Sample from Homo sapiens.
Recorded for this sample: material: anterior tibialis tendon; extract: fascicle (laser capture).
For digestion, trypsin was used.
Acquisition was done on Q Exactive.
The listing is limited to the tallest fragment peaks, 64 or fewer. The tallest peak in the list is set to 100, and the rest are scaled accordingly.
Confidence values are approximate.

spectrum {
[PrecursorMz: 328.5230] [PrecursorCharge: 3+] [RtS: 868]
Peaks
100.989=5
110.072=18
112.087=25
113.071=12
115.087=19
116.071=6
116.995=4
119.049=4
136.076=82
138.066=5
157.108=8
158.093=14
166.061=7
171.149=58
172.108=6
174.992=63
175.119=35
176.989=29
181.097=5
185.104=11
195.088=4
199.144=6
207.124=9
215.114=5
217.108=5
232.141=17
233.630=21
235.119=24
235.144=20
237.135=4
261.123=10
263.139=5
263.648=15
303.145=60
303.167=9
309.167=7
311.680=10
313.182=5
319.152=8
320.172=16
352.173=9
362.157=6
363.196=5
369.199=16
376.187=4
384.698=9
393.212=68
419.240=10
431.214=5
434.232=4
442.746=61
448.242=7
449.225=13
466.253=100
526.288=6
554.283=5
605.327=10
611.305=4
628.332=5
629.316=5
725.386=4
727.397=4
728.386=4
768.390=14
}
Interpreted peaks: y1 (175.12); y2 (232.14); y3 (369.20); y3²⁺ (185.10); y4 (466.25); y4²⁺ (233.63); y5²⁺ (311.68); y6²⁺ (393.21); y7²⁺ (442.75); b2 (199.14); y1-H2O (157.11); y1-NH3 (158.09); y2-NH3 (215.11); y3-NH3 (352.17); y4-H2O (448.24); y4-NH3 (449.23); y5-NH3 (605.33); y5-NH3²⁺ (303.17); y6-NH3 (768.39); y6-NH3²⁺ (384.70); y7-NH3²⁺ (434.23); a2 (171.15); int HG (195.09); int PH-CO (207.12); int PH (235.12); int VY-CO (235.14); int VY (263.14); int YR (320.17); int VYR (419.24); int YRPH (554.28); H immonium (110.07); R-NH3 immonium (112.09); Y immonium (136.08)
Candidates, best first:
1) VVYRPHGR, 0.99
Precursor mass error: +1.1 ppm | Bond coverage: 7 of 7 | From protein: Collagen alpha-1(XII) chain (COL12A1, Q99715) | Residues: 1028-1035 | Precursor neutral mass: 982.547 Da